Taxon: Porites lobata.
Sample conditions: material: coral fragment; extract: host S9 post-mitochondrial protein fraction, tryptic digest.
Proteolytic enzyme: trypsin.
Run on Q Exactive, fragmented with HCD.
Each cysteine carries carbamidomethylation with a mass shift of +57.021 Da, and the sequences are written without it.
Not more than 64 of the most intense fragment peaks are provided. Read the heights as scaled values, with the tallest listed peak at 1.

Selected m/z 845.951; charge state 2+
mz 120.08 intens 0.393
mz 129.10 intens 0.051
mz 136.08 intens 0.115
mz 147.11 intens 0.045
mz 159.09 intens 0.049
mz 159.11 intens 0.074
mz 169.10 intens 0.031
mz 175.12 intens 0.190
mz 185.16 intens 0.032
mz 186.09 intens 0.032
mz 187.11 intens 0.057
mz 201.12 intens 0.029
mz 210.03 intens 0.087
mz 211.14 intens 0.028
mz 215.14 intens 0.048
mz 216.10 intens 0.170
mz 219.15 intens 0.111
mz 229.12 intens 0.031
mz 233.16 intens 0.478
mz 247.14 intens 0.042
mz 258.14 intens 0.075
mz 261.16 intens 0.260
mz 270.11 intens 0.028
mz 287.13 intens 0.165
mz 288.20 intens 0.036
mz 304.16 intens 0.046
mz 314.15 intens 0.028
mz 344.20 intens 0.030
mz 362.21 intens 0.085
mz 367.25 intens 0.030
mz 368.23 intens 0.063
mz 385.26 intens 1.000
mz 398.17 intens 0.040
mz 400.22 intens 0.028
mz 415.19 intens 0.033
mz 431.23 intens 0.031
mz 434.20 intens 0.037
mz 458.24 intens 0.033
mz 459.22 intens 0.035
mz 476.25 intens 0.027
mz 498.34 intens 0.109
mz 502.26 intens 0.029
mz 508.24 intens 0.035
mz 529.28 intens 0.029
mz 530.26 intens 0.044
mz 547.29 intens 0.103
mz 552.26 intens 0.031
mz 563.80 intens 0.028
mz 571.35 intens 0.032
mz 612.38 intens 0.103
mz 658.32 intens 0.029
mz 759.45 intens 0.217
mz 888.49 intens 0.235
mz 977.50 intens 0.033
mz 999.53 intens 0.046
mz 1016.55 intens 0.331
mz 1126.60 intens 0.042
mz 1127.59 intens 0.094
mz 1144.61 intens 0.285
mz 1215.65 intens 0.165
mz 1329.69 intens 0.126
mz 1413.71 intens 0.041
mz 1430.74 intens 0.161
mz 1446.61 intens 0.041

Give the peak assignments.
y1 +R = 175.12 | y2 +I = 288.20 | y3 +P = 385.26 | y4 +I = 498.34 | y5 +N = 612.38 | y6 +F = 759.45 | y7 +E = 888.49 | y8 +Q = 1016.55 | y9 +Q = 1144.61 | y10 +A = 1215.65 | y11 +N = 1329.69 | y12 +T = 1430.74 | b2 +FI = 261.16 | b3 +T = 362.21 | b4 +N = 476.25 | b5 +A = 547.29 | y3-H2O = 367.25 | y3-NH3 = 368.23 | y8-NH3 = 999.53 | y9-H2O = 1126.60 | y9-NH3 = 1127.59 | y9-H2O^2+ = 563.80 | y12-NH3 = 1413.71 | b3-H2O = 344.20 | b4-H2O = 458.24 | b4-NH3 = 459.22 | b5-H2O = 529.28 | b5-NH3 = 530.26 | b6-NH3 = 658.32 | a2 = 233.16 | int(NA) = 186.09 | int(IP) = 211.14 | int(IT) = 215.14 | int(TN) = 216.10 | int(TNA) = 287.13 | int(NAQ) = 314.15 | int(ITNA) = 400.22 | int(TNAQ) = 415.19 | immonium F = 120.08

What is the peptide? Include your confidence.
FITNAQQEFNIPIR
P(correct): 99%
Other candidates: none

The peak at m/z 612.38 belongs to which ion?
It is y5 at m/z 612.38: the last 5 residues (NIPIR), charge 1+.

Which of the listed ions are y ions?
y1, y2, y3, y4, y5, y6, y7, y8, y9, y10, y11 and y12.